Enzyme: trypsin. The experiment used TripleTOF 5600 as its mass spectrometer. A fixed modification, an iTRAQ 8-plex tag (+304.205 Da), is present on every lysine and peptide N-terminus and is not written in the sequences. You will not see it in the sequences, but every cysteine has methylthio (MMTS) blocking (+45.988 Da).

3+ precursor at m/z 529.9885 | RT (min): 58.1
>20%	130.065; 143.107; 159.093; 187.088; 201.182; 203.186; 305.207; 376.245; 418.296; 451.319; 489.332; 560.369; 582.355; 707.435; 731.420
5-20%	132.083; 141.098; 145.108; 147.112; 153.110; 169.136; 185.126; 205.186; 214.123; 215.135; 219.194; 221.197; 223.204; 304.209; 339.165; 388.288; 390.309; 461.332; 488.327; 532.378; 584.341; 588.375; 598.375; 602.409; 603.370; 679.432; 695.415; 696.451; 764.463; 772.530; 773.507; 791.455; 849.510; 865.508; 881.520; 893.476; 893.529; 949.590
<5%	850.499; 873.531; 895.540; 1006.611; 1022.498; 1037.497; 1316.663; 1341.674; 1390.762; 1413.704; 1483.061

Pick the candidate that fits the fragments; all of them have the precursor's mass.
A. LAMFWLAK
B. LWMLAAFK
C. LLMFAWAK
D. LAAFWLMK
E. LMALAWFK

D
Count of matched b and y ions: 3 for A, 3 for B, 2 for C, 9 for D and 3 for E.

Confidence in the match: 0.99
What each peak is:
451.319  y1
489.332  b2
159.093  Imm-W
418.296  b1
707.435  b4
560.369  b3
582.355  y2
532.378  a3
390.309  a1
461.332  a2
893.529  b5
881.520  y4
1006.611  b6